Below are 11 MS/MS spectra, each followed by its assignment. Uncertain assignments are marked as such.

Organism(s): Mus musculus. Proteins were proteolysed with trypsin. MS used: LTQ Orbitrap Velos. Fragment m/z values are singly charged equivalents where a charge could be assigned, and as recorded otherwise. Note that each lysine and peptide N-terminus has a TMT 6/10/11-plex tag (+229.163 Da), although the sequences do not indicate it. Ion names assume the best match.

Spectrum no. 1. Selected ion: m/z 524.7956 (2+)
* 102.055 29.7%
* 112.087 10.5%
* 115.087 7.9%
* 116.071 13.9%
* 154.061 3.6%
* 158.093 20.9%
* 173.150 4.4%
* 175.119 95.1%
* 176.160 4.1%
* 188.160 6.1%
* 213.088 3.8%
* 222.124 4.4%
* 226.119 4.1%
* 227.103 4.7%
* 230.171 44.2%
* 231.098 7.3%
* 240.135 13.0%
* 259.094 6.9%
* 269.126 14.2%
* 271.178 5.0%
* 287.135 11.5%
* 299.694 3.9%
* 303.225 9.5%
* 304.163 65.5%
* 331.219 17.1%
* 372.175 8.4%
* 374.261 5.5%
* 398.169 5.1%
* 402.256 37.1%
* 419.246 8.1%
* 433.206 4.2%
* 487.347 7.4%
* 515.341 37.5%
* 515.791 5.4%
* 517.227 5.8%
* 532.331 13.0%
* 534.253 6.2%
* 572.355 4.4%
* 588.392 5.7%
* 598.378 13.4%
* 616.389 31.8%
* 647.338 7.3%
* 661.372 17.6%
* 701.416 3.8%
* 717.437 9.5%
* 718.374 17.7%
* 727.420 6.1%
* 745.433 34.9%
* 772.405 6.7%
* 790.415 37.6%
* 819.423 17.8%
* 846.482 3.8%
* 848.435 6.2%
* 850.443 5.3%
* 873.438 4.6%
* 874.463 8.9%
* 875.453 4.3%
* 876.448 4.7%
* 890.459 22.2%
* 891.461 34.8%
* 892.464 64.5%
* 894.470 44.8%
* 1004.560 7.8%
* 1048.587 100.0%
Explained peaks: 175.119 y1, 304.163 y2, 433.206 y3, 534.253 y4, 647.338 y5, 718.374 y6, 331.219 b1, 402.256 b2, 515.341 b3, 616.389 b4, 745.433 b5, 158.093 y1-NH3, 287.135 y2-NH3, 517.227 y4-NH3, 598.378 b4-H2O, 727.420 b5-H2O, 303.225 a1, 374.261 a2, 487.347 a3, 588.392 a4, 717.437 a5, 515.791 precursor-H2O²⁺, 1048.587 precursor, 213.088 TE-H2O internal, 231.098 TE internal, 259.094 EE internal, 102.055 E immonium, 112.087 R-NH3 immonium, 230.171 whole tag
Leading candidate: TALTEER
How sure: 0.90

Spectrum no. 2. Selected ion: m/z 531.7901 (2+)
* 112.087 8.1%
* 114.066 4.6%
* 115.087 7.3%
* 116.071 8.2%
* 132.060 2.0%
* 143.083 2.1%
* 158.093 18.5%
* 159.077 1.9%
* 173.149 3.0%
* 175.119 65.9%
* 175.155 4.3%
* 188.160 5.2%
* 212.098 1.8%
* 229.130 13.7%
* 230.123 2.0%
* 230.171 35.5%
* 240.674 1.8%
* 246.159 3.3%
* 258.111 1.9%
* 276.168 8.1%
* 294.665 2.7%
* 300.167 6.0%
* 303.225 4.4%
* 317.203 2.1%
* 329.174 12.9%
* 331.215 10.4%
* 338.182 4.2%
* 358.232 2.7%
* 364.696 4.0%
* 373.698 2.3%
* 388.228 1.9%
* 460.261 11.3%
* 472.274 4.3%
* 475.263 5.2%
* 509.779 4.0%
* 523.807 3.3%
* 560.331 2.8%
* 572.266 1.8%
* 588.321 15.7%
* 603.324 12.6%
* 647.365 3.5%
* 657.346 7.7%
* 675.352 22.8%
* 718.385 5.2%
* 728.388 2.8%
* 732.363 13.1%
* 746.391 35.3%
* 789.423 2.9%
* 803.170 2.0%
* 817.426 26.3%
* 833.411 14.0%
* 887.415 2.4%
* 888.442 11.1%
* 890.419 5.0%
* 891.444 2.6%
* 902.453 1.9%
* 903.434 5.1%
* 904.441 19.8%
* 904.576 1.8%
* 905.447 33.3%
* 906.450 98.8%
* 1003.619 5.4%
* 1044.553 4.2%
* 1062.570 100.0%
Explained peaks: 175.119 y1, 246.159 y2, 388.228 y4, 475.263 y5, 603.324 y6, 732.363 y7, 331.215 b1, 460.261 b2, 588.321 b3, 675.352 b4, 746.391 b5, 817.426 b6, 158.093 y1-NH3, 229.130 y2-NH3, 300.167 y3-NH3, 657.346 b4-H2O, 728.388 b5-H2O, 303.225 a1, 560.331 a3, 1062.570 precursor, 112.087 R-NH3 immonium, 230.171 whole tag
Leading candidate: TEQSAAAR
How sure: 0.95

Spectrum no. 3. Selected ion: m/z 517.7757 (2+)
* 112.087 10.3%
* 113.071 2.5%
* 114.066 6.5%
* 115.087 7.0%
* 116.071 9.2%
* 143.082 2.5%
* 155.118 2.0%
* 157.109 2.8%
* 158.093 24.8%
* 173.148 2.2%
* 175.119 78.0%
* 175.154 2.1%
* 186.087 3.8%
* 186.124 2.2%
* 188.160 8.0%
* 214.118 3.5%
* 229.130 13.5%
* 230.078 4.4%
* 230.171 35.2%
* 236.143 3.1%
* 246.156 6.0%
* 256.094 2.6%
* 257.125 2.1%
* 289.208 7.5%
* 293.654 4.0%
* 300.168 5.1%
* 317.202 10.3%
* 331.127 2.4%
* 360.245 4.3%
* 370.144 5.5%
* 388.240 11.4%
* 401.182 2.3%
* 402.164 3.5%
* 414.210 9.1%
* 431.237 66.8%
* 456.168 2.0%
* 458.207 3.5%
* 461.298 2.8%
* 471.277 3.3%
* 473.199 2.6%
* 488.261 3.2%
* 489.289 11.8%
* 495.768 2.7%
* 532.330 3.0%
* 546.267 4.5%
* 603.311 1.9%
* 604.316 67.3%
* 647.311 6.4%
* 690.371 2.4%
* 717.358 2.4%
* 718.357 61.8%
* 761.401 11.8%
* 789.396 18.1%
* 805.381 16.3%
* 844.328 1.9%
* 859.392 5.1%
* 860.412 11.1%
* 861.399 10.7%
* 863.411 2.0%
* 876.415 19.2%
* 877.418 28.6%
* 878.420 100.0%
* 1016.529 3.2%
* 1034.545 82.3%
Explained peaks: 175.119 y1, 246.156 y2, 431.237 y4, 546.267 y5, 647.311 y6, 317.202 b1, 388.240 b2, 489.289 b3, 604.316 b4, 718.357 b5, 789.396 b6, 157.109 y1-H2O, 158.093 y1-NH3, 229.130 y2-NH3, 300.168 y3-NH3, 414.210 y4-NH3, 471.277 b3-H2O, 289.208 a1, 360.245 a2, 461.298 a3, 761.401 a6, 1034.545 precursor, 115.087 AA-CO internal, 143.082 AA internal, 186.087 NA internal, 230.078 DN internal, 257.125 NAA internal, 331.127 TDN internal, 402.164 ATDN internal, 112.087 R-NH3 immonium, 230.171 whole tag
Leading candidate: SATDNAAR
How sure: 0.95

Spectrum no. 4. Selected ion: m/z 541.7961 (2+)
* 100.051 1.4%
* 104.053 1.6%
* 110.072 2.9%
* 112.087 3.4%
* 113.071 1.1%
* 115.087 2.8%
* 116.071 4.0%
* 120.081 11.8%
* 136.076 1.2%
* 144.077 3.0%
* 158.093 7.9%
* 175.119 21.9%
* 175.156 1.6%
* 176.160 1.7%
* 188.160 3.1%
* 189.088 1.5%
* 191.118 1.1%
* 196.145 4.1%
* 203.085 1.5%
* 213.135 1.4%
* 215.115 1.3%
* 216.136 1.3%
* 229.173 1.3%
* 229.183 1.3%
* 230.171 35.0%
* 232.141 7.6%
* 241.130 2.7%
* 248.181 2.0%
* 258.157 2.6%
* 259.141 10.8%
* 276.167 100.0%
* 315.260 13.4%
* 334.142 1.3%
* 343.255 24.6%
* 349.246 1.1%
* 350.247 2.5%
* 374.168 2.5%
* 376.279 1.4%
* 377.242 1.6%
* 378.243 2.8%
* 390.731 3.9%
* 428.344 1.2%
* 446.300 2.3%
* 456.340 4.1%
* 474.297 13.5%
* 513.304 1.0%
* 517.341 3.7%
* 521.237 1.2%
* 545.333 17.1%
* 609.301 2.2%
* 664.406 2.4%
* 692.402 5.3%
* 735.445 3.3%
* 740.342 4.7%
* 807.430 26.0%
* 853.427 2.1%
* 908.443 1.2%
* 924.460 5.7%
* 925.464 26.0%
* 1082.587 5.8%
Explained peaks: 175.119 y1, 276.167 y2, 609.301 y5, 740.342 y6, 343.255 b1, 474.297 b2, 545.333 b3, 692.402 b4, 807.430 b5, 158.093 y1-NH3, 258.157 y2-H2O, 259.141 y2-NH3, 374.168 y3-NH3, 521.237 y4-NH3, 315.260 a1, 446.300 a2, 517.341 a3, 664.406 a4, 1082.587 precursor, 203.085 MA internal, 334.142 AFD internal, 104.053 M immonium, 112.087 R-NH3 immonium, 120.081 F immonium, 230.171 whole tag
Leading candidate: LMAFDTR
How sure: 0.80

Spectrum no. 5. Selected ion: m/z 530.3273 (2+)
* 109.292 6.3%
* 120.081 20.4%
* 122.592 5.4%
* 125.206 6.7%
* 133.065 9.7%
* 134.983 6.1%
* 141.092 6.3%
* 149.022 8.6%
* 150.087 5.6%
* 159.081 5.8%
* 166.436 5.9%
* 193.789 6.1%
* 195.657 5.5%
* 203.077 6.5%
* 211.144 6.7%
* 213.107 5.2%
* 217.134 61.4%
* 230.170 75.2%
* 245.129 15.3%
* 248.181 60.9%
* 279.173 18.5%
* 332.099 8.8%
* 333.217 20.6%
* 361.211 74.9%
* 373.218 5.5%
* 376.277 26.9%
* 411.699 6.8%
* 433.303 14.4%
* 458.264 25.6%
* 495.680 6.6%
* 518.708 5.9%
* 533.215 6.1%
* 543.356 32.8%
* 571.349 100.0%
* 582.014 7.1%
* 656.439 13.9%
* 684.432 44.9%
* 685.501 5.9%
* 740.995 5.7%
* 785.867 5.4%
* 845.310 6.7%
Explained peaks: none made
Leading candidate: no reliable match

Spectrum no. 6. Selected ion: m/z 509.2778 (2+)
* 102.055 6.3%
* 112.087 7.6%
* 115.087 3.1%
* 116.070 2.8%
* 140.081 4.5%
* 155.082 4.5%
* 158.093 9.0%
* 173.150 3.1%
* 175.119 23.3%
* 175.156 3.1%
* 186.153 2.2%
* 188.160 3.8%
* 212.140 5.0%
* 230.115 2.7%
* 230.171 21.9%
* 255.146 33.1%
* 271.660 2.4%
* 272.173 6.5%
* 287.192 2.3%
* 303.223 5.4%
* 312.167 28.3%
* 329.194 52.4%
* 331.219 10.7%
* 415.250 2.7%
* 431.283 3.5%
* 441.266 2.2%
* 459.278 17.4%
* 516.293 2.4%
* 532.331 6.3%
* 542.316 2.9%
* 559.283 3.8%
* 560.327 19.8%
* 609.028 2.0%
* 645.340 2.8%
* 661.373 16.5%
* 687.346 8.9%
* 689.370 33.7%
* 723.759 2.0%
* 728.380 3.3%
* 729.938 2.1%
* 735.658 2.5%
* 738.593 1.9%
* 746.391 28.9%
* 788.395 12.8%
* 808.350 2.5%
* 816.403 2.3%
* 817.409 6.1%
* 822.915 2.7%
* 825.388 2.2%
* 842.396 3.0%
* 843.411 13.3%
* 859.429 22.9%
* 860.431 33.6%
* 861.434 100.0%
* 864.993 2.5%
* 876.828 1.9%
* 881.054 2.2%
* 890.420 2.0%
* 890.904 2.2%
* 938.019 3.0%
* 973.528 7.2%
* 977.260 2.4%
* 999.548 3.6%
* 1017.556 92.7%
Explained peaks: 175.119 y1, 272.173 y2, 329.194 y3, 559.283 y5, 687.346 y6, 331.219 b1, 459.278 b2, 560.327 b3, 689.370 b4, 746.391 b5, 158.093 y1-NH3, 255.146 y2-NH3, 312.167 y3-NH3, 441.266 b2-H2O, 542.316 b3-H2O, 728.380 b5-H2O, 303.223 a1, 431.283 a2, 532.331 a3, 661.373 a4, 1017.556 precursor, 155.082 GP internal, 230.115 QT internal, 102.055 E immonium, 112.087 R-NH3 immonium, 230.171 whole tag
Leading candidate: TQTEGPR
How sure: 0.85

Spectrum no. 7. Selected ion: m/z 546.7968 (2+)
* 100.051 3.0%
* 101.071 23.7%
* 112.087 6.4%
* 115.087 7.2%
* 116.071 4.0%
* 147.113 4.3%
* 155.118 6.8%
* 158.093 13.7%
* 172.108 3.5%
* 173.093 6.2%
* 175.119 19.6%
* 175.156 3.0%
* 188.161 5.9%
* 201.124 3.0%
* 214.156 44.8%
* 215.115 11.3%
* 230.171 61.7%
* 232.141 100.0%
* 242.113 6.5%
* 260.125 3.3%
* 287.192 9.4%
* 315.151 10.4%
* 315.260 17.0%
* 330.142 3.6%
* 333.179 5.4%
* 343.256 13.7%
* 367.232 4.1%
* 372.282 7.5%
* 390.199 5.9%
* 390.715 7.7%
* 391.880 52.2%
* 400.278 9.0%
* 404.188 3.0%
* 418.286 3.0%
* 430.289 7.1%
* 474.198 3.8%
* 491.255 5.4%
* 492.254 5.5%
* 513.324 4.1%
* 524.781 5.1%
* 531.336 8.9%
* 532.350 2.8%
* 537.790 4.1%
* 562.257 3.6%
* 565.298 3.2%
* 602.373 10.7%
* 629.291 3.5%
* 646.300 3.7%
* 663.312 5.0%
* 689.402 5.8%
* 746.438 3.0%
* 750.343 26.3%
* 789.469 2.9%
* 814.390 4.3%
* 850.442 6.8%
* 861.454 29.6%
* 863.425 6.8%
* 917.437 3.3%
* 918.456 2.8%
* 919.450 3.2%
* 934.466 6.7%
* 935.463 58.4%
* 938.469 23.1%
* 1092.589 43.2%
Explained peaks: 175.119 y1, 232.141 y2, 404.188 y4, 562.257 y6, 663.312 y7, 750.343 y8, 343.256 b1, 430.289 b2, 531.336 b3, 602.373 b4, 689.402 b5, 746.438 b6, 861.454 b7, 158.093 y1-NH3, 215.115 y2-NH3, 330.142 y3-NH3, 474.198 y5-NH3, 513.324 b3-H2O, 315.260 a1, 537.790 precursor-H2O²⁺, 1092.589 precursor, 242.113 STA-H2O internal, 260.125 STA internal, 112.087 R-NH3 immonium, 230.171 whole tag
Leading candidate: ISTASGDGR
How sure: 0.95

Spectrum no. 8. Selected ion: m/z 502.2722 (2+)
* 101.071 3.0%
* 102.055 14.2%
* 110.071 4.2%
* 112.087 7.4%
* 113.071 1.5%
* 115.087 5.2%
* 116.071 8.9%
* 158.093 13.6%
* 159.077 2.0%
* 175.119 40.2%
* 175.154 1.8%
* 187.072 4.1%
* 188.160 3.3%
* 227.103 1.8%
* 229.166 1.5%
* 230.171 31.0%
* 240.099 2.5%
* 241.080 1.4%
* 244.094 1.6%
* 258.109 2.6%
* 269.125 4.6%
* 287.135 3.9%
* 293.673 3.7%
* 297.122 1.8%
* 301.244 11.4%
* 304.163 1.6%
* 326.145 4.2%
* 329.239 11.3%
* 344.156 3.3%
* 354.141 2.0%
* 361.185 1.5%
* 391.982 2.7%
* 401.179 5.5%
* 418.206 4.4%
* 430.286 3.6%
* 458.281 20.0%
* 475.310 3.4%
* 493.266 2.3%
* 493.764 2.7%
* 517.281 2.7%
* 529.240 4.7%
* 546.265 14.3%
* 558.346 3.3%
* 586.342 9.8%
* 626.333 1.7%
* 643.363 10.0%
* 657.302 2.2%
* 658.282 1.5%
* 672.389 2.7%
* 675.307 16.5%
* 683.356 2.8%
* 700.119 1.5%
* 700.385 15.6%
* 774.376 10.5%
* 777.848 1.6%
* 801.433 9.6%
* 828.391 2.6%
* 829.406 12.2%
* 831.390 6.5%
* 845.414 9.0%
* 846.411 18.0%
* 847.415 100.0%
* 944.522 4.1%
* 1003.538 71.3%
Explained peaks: 175.119 y1, 304.163 y2, 361.185 y3, 418.206 y4, 546.265 y5, 675.307 y6, 329.239 b1, 458.281 b2, 586.342 b3, 643.363 b4, 700.385 b5, 158.093 y1-NH3, 287.135 y2-NH3, 344.156 y3-NH3, 401.179 y4-NH3, 529.240 y5-NH3, 657.302 y6-H2O, 658.282 y6-NH3, 626.333 b4-NH3, 683.356 b5-NH3, 301.244 a1, 430.286 a2, 558.346 a3, 672.389 a5, 493.266 precursor-H2O²⁺, 493.764 precursor-NH3²⁺, 1003.538 precursor, 244.094 GGE internal, 101.071 Q immonium, 102.055 E immonium, 112.087 R-NH3 immonium, 230.171 whole tag
Leading candidate: VEQGGER
How sure: 0.90

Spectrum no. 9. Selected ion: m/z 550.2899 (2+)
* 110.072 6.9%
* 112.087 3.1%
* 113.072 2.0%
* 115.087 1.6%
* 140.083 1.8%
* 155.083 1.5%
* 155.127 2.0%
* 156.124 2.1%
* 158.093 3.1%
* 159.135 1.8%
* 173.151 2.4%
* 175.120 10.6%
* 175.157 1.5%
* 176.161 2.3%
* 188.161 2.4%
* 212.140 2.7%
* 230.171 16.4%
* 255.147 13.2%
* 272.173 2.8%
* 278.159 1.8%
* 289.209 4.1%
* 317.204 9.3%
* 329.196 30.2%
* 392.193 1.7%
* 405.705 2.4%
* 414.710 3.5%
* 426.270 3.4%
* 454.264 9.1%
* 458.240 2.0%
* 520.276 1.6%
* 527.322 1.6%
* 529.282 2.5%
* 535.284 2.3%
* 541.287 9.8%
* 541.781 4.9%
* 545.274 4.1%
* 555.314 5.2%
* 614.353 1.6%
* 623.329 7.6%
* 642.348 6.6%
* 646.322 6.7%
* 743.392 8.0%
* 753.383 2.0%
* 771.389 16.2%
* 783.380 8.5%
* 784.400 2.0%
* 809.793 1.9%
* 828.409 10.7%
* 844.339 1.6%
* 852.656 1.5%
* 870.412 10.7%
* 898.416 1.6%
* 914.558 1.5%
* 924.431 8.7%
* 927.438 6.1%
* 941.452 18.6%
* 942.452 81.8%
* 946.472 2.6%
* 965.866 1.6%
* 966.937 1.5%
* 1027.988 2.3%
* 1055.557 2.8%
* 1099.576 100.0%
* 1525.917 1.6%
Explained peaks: 175.120 y1, 272.173 y2, 329.196 y3, 458.240 y4, 545.274 y5, 646.322 y6, 783.380 y7, 392.193 y7²⁺, 317.204 b1, 454.264 b2, 555.314 b3, 642.348 b4, 771.389 b5, 828.409 b6, 414.710 b6²⁺, 158.093 y1-NH3, 255.147 y2-NH3, 753.383 b5-H2O, 405.705 b6-H2O²⁺, 289.209 a1, 426.270 a2, 527.322 a3, 614.353 a4, 743.392 a5, 541.287 precursor-H2O²⁺, 541.781 precursor-NH3²⁺, 1099.576 precursor, 110.072 H immonium, 112.087 R-NH3 immonium, 230.171 whole tag
Leading candidate: SHTSEGPR
How sure: 0.95

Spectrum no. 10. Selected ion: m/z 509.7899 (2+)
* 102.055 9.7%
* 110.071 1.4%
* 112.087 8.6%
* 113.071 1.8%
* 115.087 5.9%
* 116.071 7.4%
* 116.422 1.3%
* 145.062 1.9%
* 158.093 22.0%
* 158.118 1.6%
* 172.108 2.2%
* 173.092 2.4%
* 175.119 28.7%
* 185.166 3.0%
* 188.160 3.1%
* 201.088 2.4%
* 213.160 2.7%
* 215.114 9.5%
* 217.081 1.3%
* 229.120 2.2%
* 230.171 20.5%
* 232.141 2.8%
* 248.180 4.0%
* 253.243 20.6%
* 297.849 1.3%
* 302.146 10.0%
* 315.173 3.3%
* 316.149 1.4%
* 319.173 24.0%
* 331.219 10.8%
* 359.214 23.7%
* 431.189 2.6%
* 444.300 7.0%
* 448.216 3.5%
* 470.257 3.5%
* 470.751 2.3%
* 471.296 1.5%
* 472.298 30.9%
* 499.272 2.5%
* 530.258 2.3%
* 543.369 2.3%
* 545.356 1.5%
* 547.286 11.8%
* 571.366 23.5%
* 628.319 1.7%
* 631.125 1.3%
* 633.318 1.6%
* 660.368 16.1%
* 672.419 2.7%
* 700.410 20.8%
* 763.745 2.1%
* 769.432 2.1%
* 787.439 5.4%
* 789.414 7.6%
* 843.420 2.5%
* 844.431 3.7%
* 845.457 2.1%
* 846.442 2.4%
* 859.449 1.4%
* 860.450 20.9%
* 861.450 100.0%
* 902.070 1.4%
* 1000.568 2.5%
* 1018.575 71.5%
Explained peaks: 175.119 y1, 232.141 y2, 319.173 y3, 448.216 y4, 547.286 y5, 660.368 y6, 359.214 b1, 472.298 b2, 571.366 b3, 700.410 b4, 787.439 b5, 158.093 y1-NH3, 215.114 y2-NH3, 302.146 y3-NH3, 431.189 y4-NH3, 530.258 y5-NH3, 769.432 b5-H2O, 331.219 a1, 444.300 a2, 543.369 a3, 672.419 a4, 1018.575 precursor, 145.062 SG internal, 185.166 IV-CO internal, 213.160 IV internal, 217.081 ES internal, 229.120 VE internal, 316.149 VES internal, 102.055 E immonium, 112.087 R-NH3 immonium, 230.171 whole tag
Leading candidate: EIVESGR
How sure: 0.90

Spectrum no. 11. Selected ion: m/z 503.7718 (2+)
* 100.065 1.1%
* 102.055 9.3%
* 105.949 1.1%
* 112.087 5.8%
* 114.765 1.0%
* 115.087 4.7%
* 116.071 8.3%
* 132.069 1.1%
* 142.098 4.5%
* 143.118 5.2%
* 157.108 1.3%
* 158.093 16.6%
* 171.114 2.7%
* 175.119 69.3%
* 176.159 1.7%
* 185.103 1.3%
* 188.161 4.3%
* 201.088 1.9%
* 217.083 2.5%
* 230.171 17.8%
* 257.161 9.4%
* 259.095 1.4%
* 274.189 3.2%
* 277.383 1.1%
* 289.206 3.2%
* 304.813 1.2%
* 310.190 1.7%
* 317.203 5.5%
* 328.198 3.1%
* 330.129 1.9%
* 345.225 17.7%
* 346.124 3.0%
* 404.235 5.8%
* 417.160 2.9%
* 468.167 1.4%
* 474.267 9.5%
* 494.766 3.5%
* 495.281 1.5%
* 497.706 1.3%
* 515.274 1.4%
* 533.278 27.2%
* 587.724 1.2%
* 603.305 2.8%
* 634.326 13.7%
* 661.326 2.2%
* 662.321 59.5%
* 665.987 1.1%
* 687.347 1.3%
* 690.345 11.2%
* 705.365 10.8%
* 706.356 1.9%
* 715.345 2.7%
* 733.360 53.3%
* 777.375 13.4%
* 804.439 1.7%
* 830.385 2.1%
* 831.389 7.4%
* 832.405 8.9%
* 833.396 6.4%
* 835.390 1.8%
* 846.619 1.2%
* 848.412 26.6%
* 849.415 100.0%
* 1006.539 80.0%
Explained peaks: 175.119 y1, 274.189 y2, 345.225 y3, 474.267 y4, 690.345 y6, 317.203 b1, 404.235 b2, 533.278 b3, 662.321 b4, 733.360 b5, 157.108 y1-H2O, 158.093 y1-NH3, 257.161 y2-NH3, 328.198 y3-NH3, 715.345 b5-H2O, 289.206 a1, 634.326 a4, 705.365 a5, 494.766 precursor-H2O²⁺, 1006.539 precursor, 143.118 AV-CO internal, 171.114 AV internal, 201.088 EA internal, 217.083 SE internal, 259.095 EE internal, 330.129 EEA internal, 346.124 SEE internal, 417.160 SEEA internal, 102.055 E immonium, 112.087 R-NH3 immonium, 230.171 whole tag
Leading candidate: SSEEAVR
How sure: 0.85